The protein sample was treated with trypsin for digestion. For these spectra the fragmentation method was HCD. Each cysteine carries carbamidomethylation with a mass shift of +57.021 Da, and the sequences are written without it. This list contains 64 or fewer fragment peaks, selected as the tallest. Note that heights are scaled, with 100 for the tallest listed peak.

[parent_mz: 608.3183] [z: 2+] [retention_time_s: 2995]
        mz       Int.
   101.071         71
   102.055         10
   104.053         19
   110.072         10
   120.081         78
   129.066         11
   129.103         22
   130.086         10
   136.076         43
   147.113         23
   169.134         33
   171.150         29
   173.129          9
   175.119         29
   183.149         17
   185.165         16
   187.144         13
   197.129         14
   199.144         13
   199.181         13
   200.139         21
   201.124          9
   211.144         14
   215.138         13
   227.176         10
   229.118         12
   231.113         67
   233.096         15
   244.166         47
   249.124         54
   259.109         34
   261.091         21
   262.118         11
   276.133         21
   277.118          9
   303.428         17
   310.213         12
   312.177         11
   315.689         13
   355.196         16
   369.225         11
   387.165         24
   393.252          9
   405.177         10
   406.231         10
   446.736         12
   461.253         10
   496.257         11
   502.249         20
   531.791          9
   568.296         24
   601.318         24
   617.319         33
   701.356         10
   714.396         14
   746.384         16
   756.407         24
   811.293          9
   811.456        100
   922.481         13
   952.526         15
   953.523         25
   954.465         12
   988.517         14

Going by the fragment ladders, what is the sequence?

The neutral mass of the precursor (m/z 608.3183, 2+) is 1214.622 Da.

y fragments, read from the C-terminus, starting with one water and one proton (19.018):
y1 147.113: +128.095 = K
y2 244.166: +97.053 = P
y4 502.249: +258.083 = a mass that would fit E + E
y5 601.318: +99.069 = V
y7 811.456: +210.138 = perhaps L/I + P (order unknown)
The whole peptide (MH+) lies 404.17 above the last y ion, matching residues not identified by this step

b series | from N-terminus | start H+ (1.007):
b2 277.118: +276.111 = perhaps E + F (order unknown)
b3 405.177: +128.059 = Q

From these steps alone: <gap 276.111>Q<gap 210.138>V<gap 258.083>PK.

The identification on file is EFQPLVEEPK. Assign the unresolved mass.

Gap 276.111 -> EF (276.111)
Gap 210.138 -> PL (210.137)
Gap 258.083 -> EE (258.085)
Its calculated mass is 1214.618 Da, and the precursor gives 1214.622.

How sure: 0.99
Labelled peaks: 811.456: y7 | 120.081: imm(F) | 101.071: imm(Q) | 249.124: a2 | 244.166: y2 | 259.109: b2-H2O | 568.296: PLVEE internal | 387.165: b3-H2O | 601.318: y5 | 147.113: y1 | 129.103: y1-H2O | 502.249: y4 | 355.196: y3-H2O | 922.481: y8-NH3 | 310.213: PLV internal | 405.177: b3 | 406.231: y7(2+) | 461.253: y8-H2O(2+) | 130.086: y1-NH3 | 102.055: a1 | 277.118: b2